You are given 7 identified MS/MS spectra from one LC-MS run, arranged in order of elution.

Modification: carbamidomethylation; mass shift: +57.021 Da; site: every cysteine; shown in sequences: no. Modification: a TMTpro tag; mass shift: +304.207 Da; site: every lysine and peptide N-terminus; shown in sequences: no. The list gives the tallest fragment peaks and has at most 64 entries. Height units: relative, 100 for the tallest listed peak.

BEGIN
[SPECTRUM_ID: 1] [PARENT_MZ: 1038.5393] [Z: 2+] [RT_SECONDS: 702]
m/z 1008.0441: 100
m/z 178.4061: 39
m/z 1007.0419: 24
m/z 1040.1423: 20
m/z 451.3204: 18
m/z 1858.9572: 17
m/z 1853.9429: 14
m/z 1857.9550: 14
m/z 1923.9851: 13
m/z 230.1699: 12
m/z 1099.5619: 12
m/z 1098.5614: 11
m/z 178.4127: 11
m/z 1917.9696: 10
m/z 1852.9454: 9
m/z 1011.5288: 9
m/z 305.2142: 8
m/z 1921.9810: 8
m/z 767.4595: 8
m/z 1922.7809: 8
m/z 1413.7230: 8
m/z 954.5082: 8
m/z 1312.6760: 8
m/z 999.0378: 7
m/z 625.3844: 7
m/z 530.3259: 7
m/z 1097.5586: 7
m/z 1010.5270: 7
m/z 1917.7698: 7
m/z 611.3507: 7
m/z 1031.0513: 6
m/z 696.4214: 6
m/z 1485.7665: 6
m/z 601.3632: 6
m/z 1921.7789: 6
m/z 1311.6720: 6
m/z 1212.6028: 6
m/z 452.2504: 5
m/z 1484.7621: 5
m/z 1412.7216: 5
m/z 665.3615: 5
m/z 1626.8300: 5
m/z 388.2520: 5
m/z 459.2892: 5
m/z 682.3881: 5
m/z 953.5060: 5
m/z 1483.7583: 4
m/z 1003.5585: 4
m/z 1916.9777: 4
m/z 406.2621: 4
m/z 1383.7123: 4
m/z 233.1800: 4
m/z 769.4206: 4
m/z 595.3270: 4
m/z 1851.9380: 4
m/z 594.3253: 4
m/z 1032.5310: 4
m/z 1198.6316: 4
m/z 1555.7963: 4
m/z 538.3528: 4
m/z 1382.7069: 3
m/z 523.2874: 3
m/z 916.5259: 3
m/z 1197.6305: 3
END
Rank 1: M[+15.9949]AAAGGTVSGPSSACK
Probability correct: 0.90
Formula: C73[13C]14H148N20[15N]4O29S2
Protein match: E3 ubiquitin-protein ligase HECTD1 (HECTD1, Q9ULT8)
Species: Homo sapiens
Matched peaks: 305.2142: whole tag, 451.3204: y1, 452.2504: b1, 459.2892: b2-CH4SO, 523.2874: b2, 530.3259: b3-CH4SO, 594.3253: b3, 601.3632: b4-CH4SO, 611.3507: y2, 665.3615: b4, 682.3881: y3, 769.4206: y4, 953.5060: y6, 1010.5270: y7, 1011.5288: y7 iso1, 1097.5586: y8

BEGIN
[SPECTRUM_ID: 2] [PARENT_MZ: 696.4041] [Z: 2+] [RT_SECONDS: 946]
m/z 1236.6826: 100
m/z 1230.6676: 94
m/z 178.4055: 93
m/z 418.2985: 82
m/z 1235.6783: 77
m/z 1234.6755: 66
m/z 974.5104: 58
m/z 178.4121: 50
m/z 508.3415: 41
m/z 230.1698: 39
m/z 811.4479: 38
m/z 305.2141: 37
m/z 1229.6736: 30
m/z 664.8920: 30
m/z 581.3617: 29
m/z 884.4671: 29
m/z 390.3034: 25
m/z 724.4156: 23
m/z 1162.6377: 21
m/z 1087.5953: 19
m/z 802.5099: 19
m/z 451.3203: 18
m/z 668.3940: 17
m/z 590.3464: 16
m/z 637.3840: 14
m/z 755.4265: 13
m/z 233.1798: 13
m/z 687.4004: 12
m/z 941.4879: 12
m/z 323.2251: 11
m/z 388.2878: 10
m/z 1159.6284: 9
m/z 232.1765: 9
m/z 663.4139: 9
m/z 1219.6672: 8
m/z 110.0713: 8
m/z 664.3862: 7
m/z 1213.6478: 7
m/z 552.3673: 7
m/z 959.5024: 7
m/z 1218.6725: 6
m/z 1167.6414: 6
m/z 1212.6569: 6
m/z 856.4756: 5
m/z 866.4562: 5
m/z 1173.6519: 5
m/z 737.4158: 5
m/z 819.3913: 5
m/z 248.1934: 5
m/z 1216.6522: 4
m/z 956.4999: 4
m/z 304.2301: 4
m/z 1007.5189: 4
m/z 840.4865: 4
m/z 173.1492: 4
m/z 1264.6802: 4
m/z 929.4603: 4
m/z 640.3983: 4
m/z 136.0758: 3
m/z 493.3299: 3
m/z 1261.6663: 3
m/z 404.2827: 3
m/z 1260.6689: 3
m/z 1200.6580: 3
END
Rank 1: LYSSEGK
Probability correct: 0.99
Formula: C50[13C]14H104N10[15N]4O19
Protein match: ATP-dependent 6-phosphofructokinase, liver type (PFKL, P17858)
Species: Homo sapiens
Matched peaks: 136.0758: Y immonium, 305.2141: whole tag, 390.3034: a1, 418.2985: b1, 451.3203: y1, 508.3415: y2, 581.3617: b2, 637.3840: y3, 640.3983: a3, 668.3940: b3, 687.4004: precursor-H2O++, 724.4156: y4, 737.4158: b4-H2O, 755.4265: b4, 811.4479: y5, 856.4756: a5, 866.4562: b5-H2O, 884.4671: b5, 941.4879: b6, 956.4999: y6-H2O, 974.5104: y6

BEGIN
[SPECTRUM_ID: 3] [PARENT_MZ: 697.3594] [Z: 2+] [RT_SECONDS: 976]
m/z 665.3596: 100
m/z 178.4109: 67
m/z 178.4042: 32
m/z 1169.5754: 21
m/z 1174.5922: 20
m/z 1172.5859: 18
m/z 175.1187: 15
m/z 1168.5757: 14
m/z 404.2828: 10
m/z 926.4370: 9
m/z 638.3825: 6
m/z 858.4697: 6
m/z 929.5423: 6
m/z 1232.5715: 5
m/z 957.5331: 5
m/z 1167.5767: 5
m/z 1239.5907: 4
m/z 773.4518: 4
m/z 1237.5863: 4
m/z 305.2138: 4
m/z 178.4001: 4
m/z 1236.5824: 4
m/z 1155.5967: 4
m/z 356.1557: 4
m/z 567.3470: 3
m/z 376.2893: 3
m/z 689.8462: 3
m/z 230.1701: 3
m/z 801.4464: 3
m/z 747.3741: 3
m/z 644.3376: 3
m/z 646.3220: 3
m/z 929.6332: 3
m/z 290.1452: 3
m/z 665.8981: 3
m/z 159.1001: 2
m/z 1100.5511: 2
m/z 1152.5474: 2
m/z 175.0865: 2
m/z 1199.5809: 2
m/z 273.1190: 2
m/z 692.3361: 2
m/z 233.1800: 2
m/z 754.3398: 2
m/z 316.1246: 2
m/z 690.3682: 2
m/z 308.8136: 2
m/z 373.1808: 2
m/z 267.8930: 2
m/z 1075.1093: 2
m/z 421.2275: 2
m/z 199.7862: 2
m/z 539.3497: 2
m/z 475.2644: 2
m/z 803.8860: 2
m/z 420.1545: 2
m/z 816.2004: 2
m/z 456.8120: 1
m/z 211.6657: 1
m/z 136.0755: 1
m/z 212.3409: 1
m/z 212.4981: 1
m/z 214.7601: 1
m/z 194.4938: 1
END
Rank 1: VYAYGVM[+15.9949]DR
Probability correct: 0.90
Formula: C56[13C]7H97N13[15N]2O18S
Protein match: Proteasome subunit beta type-5 (PSMB5, P28074)
Species: Homo sapiens
Matched peaks: 136.0755: Y immonium, 175.1187: y1, 273.1190: y2-NH3, 290.1452: y2, 305.2138: whole tag, 373.1808: y3-CH4SO, 376.2893: a1, 404.2828: b1, 420.1545: y3-NH3, 539.3497: a2, 567.3470: b2, 638.3825: b3, 665.3596: precursor-CH4SO++, 692.3361: y6-CH4SO, 773.4518: a4, 801.4464: b4, 858.4697: b5, 926.4370: y8-CH4SO, 929.5423: a6, 957.5331: b6, 1155.5967: b8-CH4SO

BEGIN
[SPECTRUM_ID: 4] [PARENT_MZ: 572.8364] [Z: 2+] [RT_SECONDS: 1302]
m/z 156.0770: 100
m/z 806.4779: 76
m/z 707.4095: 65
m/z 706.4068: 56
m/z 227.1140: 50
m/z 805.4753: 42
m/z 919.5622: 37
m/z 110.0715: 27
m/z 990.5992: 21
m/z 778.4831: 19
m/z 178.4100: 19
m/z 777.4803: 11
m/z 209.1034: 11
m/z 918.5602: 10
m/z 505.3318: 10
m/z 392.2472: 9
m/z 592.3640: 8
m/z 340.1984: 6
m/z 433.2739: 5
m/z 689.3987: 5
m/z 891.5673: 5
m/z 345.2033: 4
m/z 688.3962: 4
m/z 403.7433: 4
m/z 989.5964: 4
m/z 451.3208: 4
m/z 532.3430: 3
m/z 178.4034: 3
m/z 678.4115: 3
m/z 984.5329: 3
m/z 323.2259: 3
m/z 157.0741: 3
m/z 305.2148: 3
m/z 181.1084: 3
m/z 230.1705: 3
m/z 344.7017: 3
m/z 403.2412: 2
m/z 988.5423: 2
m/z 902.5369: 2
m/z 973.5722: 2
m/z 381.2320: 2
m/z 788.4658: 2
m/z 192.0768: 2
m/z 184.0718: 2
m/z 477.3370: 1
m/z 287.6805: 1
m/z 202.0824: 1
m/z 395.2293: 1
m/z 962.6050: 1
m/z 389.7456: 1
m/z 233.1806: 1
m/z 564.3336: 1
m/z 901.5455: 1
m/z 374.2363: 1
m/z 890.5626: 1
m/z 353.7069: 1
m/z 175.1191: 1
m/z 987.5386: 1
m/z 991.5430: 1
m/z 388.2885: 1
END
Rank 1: SLSNVIAH
Probability correct: 0.99
Formula: C44[13C]7H86N12[15N]2O15
Protein match: Leukotriene A-4 hydrolase (LTA4H, P09960)
Species: Homo sapiens
Matched peaks: 110.0715: H immonium, 156.0770: y1, 184.0718: internal SN-H2O, 202.0824: internal SN, 209.1034: y2-H2O, 227.1140: y2, 305.2148: whole tag, 340.1984: y3, 392.2472: b1, 477.3370: a2, 505.3318: b2, 592.3640: b3, 678.4115: a4, 688.3962: b4-H2O, 706.4068: b4, 777.4803: a5, 805.4753: b5, 890.5626: a6, 918.5602: b6, 989.5964: b7

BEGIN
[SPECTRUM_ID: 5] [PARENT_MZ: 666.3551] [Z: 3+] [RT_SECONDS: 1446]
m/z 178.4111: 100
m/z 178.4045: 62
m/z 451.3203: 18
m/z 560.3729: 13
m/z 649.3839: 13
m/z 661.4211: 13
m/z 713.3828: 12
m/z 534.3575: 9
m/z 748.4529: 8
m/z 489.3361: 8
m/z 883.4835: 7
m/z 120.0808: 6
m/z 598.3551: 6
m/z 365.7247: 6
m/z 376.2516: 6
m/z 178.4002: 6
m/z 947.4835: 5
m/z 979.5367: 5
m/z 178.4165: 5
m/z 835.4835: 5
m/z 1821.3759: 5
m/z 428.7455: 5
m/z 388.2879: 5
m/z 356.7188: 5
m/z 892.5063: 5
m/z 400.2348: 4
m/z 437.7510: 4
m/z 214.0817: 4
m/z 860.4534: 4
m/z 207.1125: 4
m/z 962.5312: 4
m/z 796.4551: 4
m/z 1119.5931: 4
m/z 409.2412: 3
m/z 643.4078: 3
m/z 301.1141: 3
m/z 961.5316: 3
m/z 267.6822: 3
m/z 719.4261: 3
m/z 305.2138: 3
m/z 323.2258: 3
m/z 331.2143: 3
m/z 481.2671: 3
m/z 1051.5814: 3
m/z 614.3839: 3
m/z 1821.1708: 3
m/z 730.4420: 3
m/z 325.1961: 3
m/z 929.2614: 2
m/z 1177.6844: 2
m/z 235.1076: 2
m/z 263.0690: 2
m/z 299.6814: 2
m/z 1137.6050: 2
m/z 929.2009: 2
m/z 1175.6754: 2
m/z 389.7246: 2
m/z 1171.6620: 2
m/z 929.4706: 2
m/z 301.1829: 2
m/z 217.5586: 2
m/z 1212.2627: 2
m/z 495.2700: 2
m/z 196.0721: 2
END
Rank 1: ALATSSGSASFDM[+15.9949]K
Probability correct: 0.99
Formula: C73[13C]14H143N17[15N]4O29S
Protein match: Pseudouridine-5'-phosphatase (PUDP, Q08623)
Species: Homo sapiens
Matched peaks: 120.0808: F immonium, 267.6822: y2-CH4SO++, 299.6814: y2++, 305.2138: whole tag, 376.2516: b1, 451.3203: y1, 489.3361: b2, 534.3575: y2-CH4SO, 560.3729: b3, 598.3551: y2, 643.4078: b4-H2O, 649.3839: y3-CH4SO, 661.4211: b4, 713.3828: y3, 730.4420: b5-H2O, 748.4529: b5, 796.4551: y4-CH4SO, 835.4835: b6, 860.4534: y4, 883.4835: y5-CH4SO, 892.5063: b7, 929.4706: y5-H2O, 947.4835: y5, 961.5316: b8-H2O, 979.5367: b8, 1119.5931: b10-H2O, 1137.6050: b10

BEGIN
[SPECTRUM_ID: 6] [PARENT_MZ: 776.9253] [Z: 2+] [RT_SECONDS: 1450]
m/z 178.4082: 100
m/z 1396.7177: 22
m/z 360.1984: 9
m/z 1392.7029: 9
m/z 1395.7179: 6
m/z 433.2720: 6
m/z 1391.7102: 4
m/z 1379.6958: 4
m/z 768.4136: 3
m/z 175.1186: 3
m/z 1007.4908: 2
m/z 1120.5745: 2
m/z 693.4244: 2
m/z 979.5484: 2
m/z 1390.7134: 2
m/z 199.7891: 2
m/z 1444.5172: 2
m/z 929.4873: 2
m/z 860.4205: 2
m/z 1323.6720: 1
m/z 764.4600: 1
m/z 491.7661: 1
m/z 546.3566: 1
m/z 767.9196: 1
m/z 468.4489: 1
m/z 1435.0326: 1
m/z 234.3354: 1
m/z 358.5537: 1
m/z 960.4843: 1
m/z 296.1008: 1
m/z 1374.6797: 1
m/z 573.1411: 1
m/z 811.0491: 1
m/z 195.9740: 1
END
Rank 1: QIFANTVDNAR
Probability correct: 0.99
Formula: C61[13C]7H110N18[15N]2O21
Protein match: Keratin, type I cytoskeletal 18 (KRT18, P05783)
Species: Homo sapiens
Matched peaks: 175.1186: y1, 360.1984: y3, 433.2720: b1, 546.3566: b2, 693.4244: b3, 764.4600: b4, 767.9196: precursor-H2O++, 768.4136: precursor-NH3++, 860.4205: y8, 979.5484: b6, 1007.4908: y9, 1120.5745: y10

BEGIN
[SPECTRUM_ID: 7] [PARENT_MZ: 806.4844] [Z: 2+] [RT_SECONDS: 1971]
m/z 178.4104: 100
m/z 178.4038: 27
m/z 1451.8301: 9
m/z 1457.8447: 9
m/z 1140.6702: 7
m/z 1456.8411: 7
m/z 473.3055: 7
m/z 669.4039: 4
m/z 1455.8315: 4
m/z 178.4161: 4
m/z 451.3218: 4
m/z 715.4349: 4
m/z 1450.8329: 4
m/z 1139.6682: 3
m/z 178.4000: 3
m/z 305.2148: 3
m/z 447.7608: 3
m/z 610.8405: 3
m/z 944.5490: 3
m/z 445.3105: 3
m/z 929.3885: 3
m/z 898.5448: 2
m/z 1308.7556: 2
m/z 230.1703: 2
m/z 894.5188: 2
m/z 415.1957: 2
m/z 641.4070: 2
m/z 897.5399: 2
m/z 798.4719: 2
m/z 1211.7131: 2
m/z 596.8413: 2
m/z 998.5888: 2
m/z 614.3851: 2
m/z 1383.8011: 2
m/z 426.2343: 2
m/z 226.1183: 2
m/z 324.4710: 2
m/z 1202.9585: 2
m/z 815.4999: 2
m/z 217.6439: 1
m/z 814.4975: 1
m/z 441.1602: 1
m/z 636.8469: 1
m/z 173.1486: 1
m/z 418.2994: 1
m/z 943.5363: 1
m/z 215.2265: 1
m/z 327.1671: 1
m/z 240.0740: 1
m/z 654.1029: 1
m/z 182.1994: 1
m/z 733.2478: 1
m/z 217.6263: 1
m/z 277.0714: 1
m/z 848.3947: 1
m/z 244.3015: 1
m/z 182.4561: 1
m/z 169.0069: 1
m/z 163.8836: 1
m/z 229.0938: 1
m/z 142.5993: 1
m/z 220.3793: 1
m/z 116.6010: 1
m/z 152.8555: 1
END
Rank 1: PAPVEVTYK
Probability correct: 0.85
Formula: C63[13C]14H124N12[15N]4O20
Protein match: Protein tyrosine phosphatase type IVA 1 (PTP4A1, Q93096)
Species: Homo sapiens
Matched peaks: 305.2148: whole tag, 445.3105: a2, 451.3218: y1, 473.3055: b2, 614.3851: y2, 715.4349: y3, 798.4719: b5, 814.4975: y4, 815.4999: y4 iso1, 897.5399: b6, 998.5888: b7, 1139.6682: y7

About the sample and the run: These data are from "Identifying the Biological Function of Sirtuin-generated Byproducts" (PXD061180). The analysed material came from Homo sapiens. Experimental condition: strain: HCT116; material: cell lysate; extract: soluble fraction after 48-58 °C heat gradient; multiplexed treatments: water control, O-acetyl-ADP-ribose, ADP-ribose, nicotinamide, NAD, AMP (1 mM each). Digested with trypsin. Acquisition: HCD on Orbitrap Fusion Lumos.